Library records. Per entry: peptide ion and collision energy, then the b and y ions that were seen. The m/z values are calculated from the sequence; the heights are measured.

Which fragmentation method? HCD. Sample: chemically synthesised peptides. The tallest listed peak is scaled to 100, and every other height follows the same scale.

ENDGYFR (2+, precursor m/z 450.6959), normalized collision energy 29
175.12 40 y1
244.09 3 b2
322.19 100 y2
485.25 31 y3
542.27 60 y4
657.30 49 y5
771.34 9 y6

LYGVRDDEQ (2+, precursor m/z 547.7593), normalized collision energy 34
147.08 64 y1
277.15 11 b2
334.18 4 b3
662.27 8 y5
761.34 6 y6
818.36 100 y7
948.44 18 b8
981.43 37 y8

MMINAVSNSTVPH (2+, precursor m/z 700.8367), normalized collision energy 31
156.08 30 y1
253.13 100 y2
263.09 67 b2
352.20 8 y3
376.17 9 b3
453.25 2 y4
490.22 5 b4
513.25 2 y10^2+
540.28 4 y5
561.25 13 b5
569.80 2 y11^2+
654.32 6 y6
660.32 4 b6
741.35 36 y7
840.42 22 y8
911.46 12 y9
1025.50 24 y10
1138.59 12 y11
1148.54 3 b11
1269.63 2 y12

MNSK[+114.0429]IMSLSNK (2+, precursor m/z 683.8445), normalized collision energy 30
147.11 23 y1
246.09 35 b2
261.16 22 y2
333.12 10 b3
348.19 46 y3
461.27 17 y4
517.79 6 y8^2+
548.30 64 y5
561.30 36 y9^2+
575.26 11 b4
618.32 21 y10^2+
679.34 100 y6
688.34 15 b5
792.43 100 y7
819.39 6 b6
906.42 3 b7
1019.50 7 b8
1034.57 23 y8
1121.60 52 y9
1235.64 13 y10

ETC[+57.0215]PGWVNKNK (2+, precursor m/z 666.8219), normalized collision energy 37
147.11 15 y1
231.10 12 b2
261.16 46 y2
389.25 22 y3
391.13 9 b3
394.72 2 y6^2+
423.24 7 y7^2+
471.76 33 y8^2+
503.29 58 y4
545.20 2 b5
551.78 12 y9^2+
602.36 40 y5
788.44 20 y6
845.46 32 y7
942.52 100 y8
1102.55 7 y9

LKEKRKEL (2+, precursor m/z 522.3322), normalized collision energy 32
242.19 10 b2
371.23 7 b3
392.26 7 b6^2+
401.74 7 y6^2+
456.78 23 b7^2+
465.79 100 y7^2+
499.32 6 b4
545.34 7 y4
673.44 20 y5
802.48 88 y6
930.57 13 y7

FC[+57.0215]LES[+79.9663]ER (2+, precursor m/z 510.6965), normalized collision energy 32
175.12 36 y1
304.16 37 y2
308.11 100 b2
421.19 8 b3
437.16 17 y6^2+
471.16 9 y3
600.20 10 y4
713.29 48 y5
873.32 18 y6

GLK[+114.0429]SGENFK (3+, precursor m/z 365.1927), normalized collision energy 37
147.11 82 y1
171.11 46 b2
294.18 95 y2
408.22 48 y3
413.25 12 b3
537.27 17 y4
594.29 62 y5
681.32 100 y6

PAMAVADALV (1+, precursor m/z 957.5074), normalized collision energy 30
169.10 22 b2
231.17 1 y2
300.14 41 b3
371.17 100 b4
470.24 48 b5
541.28 27 b6
656.31 37 b7
727.34 28 b8
840.43 8 b9

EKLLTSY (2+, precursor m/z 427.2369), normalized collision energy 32
182.08 100 y1
258.14 9 b2
269.11 41 y2
370.16 3 y3
371.23 12 b3
484.31 6 b4
585.36 2 b5
672.39 2 b6
724.42 1 y6

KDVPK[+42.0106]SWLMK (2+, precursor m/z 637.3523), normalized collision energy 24
147.11 19 y1
244.13 16 b2
278.15 13 y2
343.20 52 b3
391.24 6 y3
466.26 14 y7^2+
498.78 7 b8^2+
515.79 10 y8^2+
577.32 3 y4
610.36 6 b5
664.35 6 y5
834.45 2 y6
883.47 8 b7
931.51 100 y7
996.55 20 b8
1030.58 29 y8
1127.59 17 b9
1145.60 46 y9

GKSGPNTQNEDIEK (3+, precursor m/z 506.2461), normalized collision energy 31
147.11 25 y1
186.12 5 b2
214.12 5 b5^2+
271.14 24 b6^2+
276.16 20 y2
321.66 12 b7^2+
330.18 8 b4
374.18 4 y6^2+
389.24 17 y3
438.21 3 y7^2+
504.27 25 y4
541.27 5 b6
621.29 2 b12^2+
633.31 35 y5
642.32 20 b7
747.35 100 y6
770.38 8 b8
875.41 22 y7
976.46 10 y8